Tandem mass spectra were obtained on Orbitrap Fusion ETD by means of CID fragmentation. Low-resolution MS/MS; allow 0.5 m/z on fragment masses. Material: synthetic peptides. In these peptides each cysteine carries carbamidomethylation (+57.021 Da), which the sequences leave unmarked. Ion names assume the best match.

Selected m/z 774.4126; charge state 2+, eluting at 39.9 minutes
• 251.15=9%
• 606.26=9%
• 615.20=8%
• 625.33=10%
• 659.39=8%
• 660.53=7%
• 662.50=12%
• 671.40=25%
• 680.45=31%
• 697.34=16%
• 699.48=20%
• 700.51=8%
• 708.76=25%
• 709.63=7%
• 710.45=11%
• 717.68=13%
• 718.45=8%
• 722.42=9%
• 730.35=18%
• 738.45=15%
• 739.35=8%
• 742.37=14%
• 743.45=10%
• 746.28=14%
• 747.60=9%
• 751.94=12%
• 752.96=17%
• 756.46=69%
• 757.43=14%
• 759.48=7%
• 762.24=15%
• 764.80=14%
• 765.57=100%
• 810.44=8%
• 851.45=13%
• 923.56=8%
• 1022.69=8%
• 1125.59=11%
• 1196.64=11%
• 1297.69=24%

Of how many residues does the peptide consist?
It has 15 residues.

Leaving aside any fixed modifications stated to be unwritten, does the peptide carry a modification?
No modifications to list.

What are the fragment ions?
| m/z | ion |
|---|---|
| 697.34 | y7 |
| 810.44 | y8 |
| 923.56 | y9 |
| 1125.59 | y11 |
| 1196.64 | y12 |
| 1297.69 | y13 |
| 251.15 | b2 |
| 625.33 | b6 |
| 738.45 | b7 |
| 851.45 | b8 |
| 680.45 | b13(2+) |
| 765.57 | precursor-18(2+) |
| 739.35 | b7 iso1 |

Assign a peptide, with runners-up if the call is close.
LHTASDLLGNHSLGL
Estimated confidence: almost certain

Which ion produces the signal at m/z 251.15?
m/z 251.15 is assigned as b2, that is, the first 2 residues (LH), charge 1+.

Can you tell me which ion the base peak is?
At m/z 765.57 the ion is precursor-18(2+), which denotes the whole peptide after loss of water.